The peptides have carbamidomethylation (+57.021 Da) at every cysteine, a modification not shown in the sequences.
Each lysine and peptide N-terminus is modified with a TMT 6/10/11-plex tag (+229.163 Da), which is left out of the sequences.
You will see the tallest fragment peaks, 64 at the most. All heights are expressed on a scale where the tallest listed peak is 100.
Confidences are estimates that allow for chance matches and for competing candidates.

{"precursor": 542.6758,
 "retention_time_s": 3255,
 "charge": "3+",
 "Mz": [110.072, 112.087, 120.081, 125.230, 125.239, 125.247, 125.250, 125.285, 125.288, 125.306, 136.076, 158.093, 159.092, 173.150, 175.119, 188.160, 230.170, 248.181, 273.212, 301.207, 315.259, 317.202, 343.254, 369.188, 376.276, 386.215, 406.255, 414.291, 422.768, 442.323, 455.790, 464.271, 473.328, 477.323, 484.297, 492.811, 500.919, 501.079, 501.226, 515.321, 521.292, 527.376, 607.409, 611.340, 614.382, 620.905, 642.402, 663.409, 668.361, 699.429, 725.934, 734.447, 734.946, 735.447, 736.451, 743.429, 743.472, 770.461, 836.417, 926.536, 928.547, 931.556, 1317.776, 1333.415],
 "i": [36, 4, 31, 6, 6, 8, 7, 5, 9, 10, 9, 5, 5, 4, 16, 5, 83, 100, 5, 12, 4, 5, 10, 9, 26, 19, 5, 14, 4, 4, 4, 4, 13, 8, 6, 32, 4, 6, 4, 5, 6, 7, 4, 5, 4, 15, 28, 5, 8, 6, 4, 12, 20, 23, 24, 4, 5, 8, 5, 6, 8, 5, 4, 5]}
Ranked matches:
* ALLDQLKPGGR [0.99]
Formula: C67[13C]8H130N18[15N]2O19 | Observed mass: 1625.006 Da
Identified fragments:
* 112.087 = Imm-R-NH3
* 158.093 = y1-NH3
* 175.119 = y1
* 230.170 = intact tag
* 273.212 = a1
* 301.207 = b1
* 369.188 = y4-NH3
* 386.215 = y4
* 414.291 = b2
* 484.297 = y7-NH3 2+
* 492.811 = y7 2+
* 527.376 = b3
* 620.905 = b7 2+
* 642.402 = b4
* 663.409 = y10 2+
* 743.472 = y5
* 770.461 = b5

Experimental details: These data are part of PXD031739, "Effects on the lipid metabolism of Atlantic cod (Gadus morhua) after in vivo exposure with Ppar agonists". Organism: Gadus morhua. Juvenile male Atlantic cod were injected with the Ppar agonists WY-14,643 or GW501516 at low and high dose, or with solvent control. Liver proteomics with TMT 10-plex labelling was used to study effects on lipid metabolism. Experimental condition: material: liver. The sample was digested using trypsin. Data were collected with HCD fragmentation on Q Exactive.